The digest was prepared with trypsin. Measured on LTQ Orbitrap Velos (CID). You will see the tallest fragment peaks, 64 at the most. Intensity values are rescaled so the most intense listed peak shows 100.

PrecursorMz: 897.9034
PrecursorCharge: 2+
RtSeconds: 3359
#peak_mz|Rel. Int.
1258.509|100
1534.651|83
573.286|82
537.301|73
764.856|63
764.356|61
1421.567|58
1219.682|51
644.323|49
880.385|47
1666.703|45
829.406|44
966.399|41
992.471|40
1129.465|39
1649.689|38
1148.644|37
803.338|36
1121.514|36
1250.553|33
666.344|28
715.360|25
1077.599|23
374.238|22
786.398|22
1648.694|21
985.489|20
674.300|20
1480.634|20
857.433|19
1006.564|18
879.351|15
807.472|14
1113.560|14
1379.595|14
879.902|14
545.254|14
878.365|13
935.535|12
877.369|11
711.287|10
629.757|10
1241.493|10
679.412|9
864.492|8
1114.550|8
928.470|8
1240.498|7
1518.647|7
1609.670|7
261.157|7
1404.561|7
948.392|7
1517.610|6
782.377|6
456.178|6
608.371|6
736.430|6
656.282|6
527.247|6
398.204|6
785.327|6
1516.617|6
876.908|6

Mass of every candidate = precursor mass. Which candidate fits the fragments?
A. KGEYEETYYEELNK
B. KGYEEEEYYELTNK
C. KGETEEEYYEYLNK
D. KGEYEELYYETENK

C

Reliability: 0.99
Fragment ions: y2+ 261.157, y3+ 374.238, y4+ 537.301, y5+ 666.344, y6+ 829.406, y7+ 992.471, y8+ 1121.514, y9+ 1250.553, y10+ 1379.595, y11+ 1480.634, y12+ 1609.670, y13+ 1666.703, b5+ 545.254, b6+ 674.300, b7+ 803.338, b8+ 966.399, b9+ 1129.465, b10+ 1258.509, b10++ 629.757, b11+ 1421.567, b11++ 711.287, b12+ 1534.651, b13+ 1648.694, y13-NH3+ 1649.689, b4-H2O+ 398.204, b5-H2O+ 527.247, b6-H2O+ 656.282, b7-H2O+ 785.327, b8-H2O+ 948.392, b10-H2O+ 1240.498, int. EYY 456.178, b10-H2O+ 13C 1241.493